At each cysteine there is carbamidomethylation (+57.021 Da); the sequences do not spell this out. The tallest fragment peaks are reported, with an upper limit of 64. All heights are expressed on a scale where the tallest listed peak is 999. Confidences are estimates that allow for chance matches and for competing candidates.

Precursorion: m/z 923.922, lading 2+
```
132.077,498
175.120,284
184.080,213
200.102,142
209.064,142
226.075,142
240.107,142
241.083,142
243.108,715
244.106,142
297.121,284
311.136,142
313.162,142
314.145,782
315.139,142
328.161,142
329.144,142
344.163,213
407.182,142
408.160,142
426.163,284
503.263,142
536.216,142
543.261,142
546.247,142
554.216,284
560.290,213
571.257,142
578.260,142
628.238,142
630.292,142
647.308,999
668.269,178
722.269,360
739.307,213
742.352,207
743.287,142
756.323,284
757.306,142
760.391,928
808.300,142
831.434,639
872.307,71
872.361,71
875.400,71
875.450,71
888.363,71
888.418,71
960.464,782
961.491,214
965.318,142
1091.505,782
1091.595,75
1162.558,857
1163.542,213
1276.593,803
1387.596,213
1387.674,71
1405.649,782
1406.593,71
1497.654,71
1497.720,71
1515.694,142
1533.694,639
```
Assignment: NQAQENAMEAISGAQER, 0.99
PTMs: none | Molecular formula: C72H119N25O30S | Matched intensity: 66% | Bond coverage: 12 of 16 | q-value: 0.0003 | Protein's organism: Cicer arietinum | Precursor neutral mass: 1845.829 Da
What each peak is:
y_1 175.120
int. QA 200.102
b_2 243.108
b_3-NH3 297.121
int. AQE-H2O 311.136
b_3 314.145
int. QAQ 328.161
int. AQE 329.144
y_4 503.263
y_5-NH3 543.261
b_5-NH3 554.216
b_5 571.257
y_6-NH3 630.292
y_6 647.308
b_6-NH3 668.269
b_7-NH3 739.307
b_7 756.323
y_7 760.391
y_8 831.434
y_9 960.464
y_10 1091.505
y_11 1162.558
y_12 1276.593
y_13 1405.649
y_14-H2O 1515.694
y_14 1533.694

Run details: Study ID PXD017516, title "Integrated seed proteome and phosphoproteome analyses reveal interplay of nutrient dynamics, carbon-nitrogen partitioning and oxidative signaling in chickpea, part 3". Sample source (organism): Cicer arietinum. The sample: material: seed; extract: TiO2 phosphopeptide enrichment. Proteins were cut into peptides with trypsin. Spectra were acquired on TripleTOF 6600.